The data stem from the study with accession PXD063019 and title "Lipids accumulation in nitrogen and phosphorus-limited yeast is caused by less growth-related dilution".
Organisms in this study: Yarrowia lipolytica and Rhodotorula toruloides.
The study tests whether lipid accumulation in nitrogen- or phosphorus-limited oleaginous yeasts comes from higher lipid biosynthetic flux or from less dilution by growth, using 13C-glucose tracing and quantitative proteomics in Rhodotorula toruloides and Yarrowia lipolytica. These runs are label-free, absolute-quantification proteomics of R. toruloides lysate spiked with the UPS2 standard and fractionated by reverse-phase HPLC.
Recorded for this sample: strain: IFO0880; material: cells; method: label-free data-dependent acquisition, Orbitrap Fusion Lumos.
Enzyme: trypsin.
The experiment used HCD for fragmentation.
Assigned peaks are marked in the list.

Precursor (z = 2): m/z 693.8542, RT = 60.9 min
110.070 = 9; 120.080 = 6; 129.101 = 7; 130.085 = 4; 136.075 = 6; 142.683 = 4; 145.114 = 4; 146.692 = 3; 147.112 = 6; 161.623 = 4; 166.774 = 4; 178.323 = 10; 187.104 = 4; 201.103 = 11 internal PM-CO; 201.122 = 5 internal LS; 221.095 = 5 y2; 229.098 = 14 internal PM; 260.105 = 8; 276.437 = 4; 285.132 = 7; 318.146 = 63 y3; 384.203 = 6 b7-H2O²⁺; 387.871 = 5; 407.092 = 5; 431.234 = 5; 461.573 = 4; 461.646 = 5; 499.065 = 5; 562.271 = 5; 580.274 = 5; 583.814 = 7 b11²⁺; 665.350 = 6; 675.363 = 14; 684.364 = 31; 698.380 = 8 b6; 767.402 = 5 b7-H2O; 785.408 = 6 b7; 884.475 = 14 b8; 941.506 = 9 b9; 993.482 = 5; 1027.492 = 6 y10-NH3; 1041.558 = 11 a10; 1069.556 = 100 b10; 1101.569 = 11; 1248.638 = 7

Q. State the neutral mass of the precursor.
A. That works out to 1385.694 Da: (m/z − 1.00728) × 2.

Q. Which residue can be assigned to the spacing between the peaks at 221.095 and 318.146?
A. Gap: 97.051 | Match: proline (P) | Residue mass: 97.053

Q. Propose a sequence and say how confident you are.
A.
1. RADELLSVGQPMA | confident

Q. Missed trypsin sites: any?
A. Missed cleavages: 1; C-terminal to R1.

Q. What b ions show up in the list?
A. b6, b7, b8, b9, b10 and b11.